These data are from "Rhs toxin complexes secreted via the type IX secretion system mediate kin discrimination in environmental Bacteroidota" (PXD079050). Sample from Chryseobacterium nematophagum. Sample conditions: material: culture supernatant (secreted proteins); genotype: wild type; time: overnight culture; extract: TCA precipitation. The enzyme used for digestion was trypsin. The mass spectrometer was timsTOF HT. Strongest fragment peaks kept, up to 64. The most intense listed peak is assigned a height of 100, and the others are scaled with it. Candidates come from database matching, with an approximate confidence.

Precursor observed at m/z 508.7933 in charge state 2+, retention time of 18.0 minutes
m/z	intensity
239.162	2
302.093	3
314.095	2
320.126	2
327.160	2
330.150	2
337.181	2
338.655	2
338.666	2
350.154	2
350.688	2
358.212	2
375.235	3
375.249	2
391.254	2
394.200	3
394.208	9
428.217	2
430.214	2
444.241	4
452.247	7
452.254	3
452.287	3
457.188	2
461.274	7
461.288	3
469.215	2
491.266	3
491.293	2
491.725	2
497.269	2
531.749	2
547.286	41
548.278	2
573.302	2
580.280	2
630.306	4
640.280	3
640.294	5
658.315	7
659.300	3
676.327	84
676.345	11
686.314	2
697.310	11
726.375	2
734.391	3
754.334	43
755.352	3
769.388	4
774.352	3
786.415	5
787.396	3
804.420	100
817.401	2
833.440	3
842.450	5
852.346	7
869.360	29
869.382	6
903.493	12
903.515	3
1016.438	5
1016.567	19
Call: LVKEGDTVR
Match probability: 99%
Chemical formula: C43H77N13O15
Calculated mass: 1015.5662 Da
Mass error: +5.7 ppm
Bond coverage: 6 of 8
Ions assigned: 375.235 -> y3; 547.286 -> y5; 676.327 -> y6; 338.666 -> y6 2+; 804.420 -> y7; 903.493 -> y8; 452.247 -> y8 2+; 842.450 -> b8; 358.212 -> y3-NH3; 658.315 -> y6-H2O; 659.300 -> y6-NH3; 330.150 -> y6-NH3 2+; 786.415 -> y7-H2O; 787.396 -> y7-NH3; 394.200 -> y7-NH3 2+; 452.287 -> b4-H2O; 726.375 -> b7-NH3; 1016.567 -> precursor